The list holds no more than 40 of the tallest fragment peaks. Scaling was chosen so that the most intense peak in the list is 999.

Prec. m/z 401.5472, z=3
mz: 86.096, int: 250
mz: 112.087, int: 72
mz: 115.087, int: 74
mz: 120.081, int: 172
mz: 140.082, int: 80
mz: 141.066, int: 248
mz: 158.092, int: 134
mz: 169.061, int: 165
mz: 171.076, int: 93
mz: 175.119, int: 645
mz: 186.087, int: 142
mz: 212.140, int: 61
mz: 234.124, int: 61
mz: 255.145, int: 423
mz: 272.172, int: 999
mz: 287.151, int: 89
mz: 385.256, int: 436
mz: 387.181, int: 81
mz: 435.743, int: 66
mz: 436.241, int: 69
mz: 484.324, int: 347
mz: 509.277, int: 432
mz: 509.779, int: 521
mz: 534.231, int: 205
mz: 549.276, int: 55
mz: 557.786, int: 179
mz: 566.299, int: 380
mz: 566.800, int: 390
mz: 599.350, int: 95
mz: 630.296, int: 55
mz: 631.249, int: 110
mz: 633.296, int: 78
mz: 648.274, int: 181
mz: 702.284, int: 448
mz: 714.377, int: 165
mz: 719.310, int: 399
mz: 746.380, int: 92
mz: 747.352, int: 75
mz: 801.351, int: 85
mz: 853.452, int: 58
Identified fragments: 175.119 y1, 272.172 y2, 385.256 y3, 484.324 y4, 599.350 y5, 714.377 y6, 435.743 y7++, 509.277 y8++, 566.299 y9++, 186.087 b2, 719.310 b6, 255.145 y2-NH3, 853.452 y7-NH3, 557.786 y9-NH3++, 169.061 b2-NH3, 702.284 b6-NH3, 801.351 b7-NH3, 158.092 a2, 534.231 internal FRDD, 86.096 immonium L/I, 112.087 immonium R-NH3, 120.081 immonium F, 436.241 y7++ isotope, 509.779 y8++ isotope, 566.800 y9++ isotope
Match: ANFRDDVLPR
Est. probability: 99%
Modifications: none
Chemical formula: C52H83N17O16
Mass error: -0.5 ppm
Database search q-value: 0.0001
Observed mass: 1201.620 Da
Stretches of unproven order: none

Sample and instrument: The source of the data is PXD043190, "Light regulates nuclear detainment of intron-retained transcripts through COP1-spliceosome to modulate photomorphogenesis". organism=Arabidopsis thaliana. Recorded for this sample: genotype: DCS1 overexpression (YFP tag); treatment: immunoprecipitation bait DCS1 (YFP tag). Proteolytic enzyme: trypsin. Fragment spectra were generated by HCD and measured on Orbitrap Fusion.